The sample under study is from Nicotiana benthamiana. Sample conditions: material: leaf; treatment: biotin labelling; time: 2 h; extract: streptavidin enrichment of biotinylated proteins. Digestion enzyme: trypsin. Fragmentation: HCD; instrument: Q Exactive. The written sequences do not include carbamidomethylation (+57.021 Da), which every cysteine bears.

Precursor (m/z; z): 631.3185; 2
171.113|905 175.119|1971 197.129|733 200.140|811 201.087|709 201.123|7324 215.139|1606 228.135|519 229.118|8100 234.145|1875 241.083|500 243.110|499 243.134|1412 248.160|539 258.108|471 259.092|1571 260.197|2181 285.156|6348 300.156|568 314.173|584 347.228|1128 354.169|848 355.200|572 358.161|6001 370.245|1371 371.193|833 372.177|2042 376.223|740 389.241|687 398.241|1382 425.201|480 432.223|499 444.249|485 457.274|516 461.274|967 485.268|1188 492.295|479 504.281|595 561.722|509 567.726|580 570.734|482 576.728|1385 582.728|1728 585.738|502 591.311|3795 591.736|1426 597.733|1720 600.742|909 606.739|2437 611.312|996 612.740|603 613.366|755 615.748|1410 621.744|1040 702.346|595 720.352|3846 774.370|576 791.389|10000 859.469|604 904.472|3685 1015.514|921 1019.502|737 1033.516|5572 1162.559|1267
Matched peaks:
248.160: y2
376.223: y3
504.281: y4
591.311: y5
720.352: y6
791.389: y7
904.472: y8
1033.516: y9
1162.559: y10
229.118: b2
358.161: b3
702.346: y6-H2O
774.370: y7-NH3
1015.514: y9-H2O
201.123: a2
201.087: int(AE)
215.139: int(EI-CO)
241.083: int(EE-H2O)
243.134: int(EI)
259.092: int(EE)
314.173: int(EIA)
354.169: int(EEI-H2O)
372.177: int(EEI)
Best hit: VEEIAESQQTK (prob. 0.99)
Calculated monoisotopic mass: 1260.6198 Da
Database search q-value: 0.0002
Precursor neutral mass: 1260.622 Da
Order not fixed by the main ion series: T10-K11